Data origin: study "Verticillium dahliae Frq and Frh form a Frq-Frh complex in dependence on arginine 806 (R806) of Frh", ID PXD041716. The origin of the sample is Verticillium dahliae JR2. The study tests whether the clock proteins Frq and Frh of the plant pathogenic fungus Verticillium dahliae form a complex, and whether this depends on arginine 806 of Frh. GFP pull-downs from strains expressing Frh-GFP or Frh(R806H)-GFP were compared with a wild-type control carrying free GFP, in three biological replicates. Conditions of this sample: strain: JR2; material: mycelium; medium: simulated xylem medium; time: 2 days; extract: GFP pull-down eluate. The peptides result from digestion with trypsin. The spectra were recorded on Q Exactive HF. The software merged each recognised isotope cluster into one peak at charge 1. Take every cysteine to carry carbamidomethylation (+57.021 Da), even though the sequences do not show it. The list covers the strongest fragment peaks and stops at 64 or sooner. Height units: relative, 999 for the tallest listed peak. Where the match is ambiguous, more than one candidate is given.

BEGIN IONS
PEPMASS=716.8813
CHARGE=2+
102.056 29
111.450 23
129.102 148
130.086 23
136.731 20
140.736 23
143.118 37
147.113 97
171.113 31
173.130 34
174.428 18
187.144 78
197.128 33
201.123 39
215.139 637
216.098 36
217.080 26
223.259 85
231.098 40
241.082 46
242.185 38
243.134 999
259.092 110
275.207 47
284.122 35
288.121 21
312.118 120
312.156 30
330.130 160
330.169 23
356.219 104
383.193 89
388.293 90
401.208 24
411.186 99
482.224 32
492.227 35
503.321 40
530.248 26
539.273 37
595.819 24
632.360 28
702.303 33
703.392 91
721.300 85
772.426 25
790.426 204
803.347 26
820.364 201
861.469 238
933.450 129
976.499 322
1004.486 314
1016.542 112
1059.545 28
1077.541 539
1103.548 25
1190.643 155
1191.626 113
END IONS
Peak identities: 147.113 is y(1), 275.207 is y(2), 388.293 is y(3), 503.321 is y(4), 632.360 is y(5), 703.392 is y(6), 790.426 is y(7), 861.469 is y(8), 976.499 is y(9), 1077.541 is y(10), 539.273 is y(10)²⁺, 1190.643 is y(11), 595.819 is y(11)²⁺, 243.134 is b(2), 356.219 is b(3), 129.102 is y(1)-H2O, 130.086 is y(1)-NH3, 772.426 is y(7)-H2O, 1059.545 is y(10)-H2O, 215.139 is a(2), 242.185 is LK internal, 288.121 is TDA internal, 312.156 is ITD-H2O internal, 330.169 is ITD internal, 102.056 is imm. E
Match: LEITDASAEDLKK
ID confidence: 99%
Calculated monoisotopic mass: 1431.7457 Da | Explained intensity: 63% | Backbone bonds with an ion: 11 of 12 | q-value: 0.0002 | Measured neutral mass: 1431.748 Da